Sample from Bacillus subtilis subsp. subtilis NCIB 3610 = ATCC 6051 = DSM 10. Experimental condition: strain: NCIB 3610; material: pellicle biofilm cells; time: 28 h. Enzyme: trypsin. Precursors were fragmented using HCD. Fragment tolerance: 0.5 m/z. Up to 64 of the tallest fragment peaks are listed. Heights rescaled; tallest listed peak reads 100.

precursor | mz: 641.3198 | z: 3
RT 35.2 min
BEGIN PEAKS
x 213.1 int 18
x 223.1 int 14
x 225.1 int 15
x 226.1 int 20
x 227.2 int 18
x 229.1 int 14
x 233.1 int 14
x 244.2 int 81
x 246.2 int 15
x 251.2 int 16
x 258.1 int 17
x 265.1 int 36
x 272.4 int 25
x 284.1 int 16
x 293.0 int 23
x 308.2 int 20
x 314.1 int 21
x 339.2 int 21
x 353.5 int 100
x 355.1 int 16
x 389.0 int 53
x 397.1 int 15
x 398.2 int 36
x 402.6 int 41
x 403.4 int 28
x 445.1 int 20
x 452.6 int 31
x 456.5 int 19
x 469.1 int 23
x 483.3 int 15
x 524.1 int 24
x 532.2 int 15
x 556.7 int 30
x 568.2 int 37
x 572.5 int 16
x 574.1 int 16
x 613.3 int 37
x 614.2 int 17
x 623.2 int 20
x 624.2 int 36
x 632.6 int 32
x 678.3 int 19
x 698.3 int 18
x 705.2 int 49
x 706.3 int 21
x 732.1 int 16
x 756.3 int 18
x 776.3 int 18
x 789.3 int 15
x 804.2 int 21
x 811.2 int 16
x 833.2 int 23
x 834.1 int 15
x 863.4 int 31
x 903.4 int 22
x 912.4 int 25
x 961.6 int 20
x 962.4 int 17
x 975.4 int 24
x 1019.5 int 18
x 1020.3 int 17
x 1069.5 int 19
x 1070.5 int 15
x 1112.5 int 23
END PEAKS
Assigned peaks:
- y2, 244.2
- y8, 776.3
- y8++, 389.0
- y9, 833.2
- y10, 1019.5
- b3, 398.2
- b4, 469.1
- b5, 568.2
- b6, 705.2
- b6++, 353.5
- b7, 804.2
- b7++, 402.6
- b8, 903.4
- b10++, 574.1
- b11++, 624.2
- a2, 233.1
- y13+++ or b8++, 452.6
- b6 isotope, 706.3
- y9 isotope, 834.1
Suggested sequence: MEHAVHVVWGTGGSMVPK
Certainty: 99%
Modified residues: none | Formula: C85H132N24O23S2 | Precursor error: +1.9 ppm | Bond coverage: 10 of 17 | Protein match: Probable D-serine dehydratase (dsdA, P54555) | Protein positions: 411-428